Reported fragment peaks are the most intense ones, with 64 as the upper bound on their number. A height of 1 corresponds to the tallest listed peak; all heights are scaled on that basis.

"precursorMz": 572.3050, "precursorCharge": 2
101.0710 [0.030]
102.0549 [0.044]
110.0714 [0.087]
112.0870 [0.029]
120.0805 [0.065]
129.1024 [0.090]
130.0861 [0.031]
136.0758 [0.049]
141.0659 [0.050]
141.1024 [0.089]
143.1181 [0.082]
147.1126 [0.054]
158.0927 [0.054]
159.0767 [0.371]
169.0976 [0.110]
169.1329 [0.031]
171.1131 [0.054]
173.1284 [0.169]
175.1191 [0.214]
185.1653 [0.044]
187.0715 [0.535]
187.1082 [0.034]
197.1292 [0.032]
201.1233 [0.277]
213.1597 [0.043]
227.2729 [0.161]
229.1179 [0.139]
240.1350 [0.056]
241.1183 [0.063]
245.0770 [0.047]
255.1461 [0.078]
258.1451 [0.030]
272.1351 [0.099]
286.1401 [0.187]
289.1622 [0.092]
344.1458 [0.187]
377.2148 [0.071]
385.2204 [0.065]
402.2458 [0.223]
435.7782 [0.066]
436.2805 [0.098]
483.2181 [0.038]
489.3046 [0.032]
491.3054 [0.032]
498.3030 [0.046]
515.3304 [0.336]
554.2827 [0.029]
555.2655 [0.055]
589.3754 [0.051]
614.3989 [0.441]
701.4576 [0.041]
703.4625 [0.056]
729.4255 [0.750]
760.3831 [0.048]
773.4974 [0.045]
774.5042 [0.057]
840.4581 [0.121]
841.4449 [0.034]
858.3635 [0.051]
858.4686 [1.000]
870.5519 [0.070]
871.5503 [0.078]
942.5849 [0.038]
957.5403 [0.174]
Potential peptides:
1) DAVEDVILNR (prob. 60%)
2) EGVEDVILNR (prob. 40%)
Observed mass: 1142.595 Da
Peak annotations (first sequence): imm(E) (102.0549), imm(R-NH3) (112.0870), internal AV-CO (143.1181), y1-NH3 (158.0927), a2 (159.0767), internal AV (171.1131), y1 (175.1191), internal VI-CO (185.1653), b2 (187.0715), internal VE-CO (201.1233), internal VI (213.1597), internal VE (229.1179), internal ED (245.0770), a3 (258.1451), y2-NH3 (272.1351), b3 (286.1401), y2 (289.1622), internal VED (344.1458), y3-NH3 (385.2204), y3 (402.2458), y4-NH3 (498.3030), y4 (515.3304), y5 (614.3989), y6 (729.4255), y7-H2O (840.4581), y7-NH3 (841.4449), y7 (858.4686), y8 (957.5403)

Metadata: Enzyme used for proteolysis: trypsin. The experiment used HCD for fragmentation.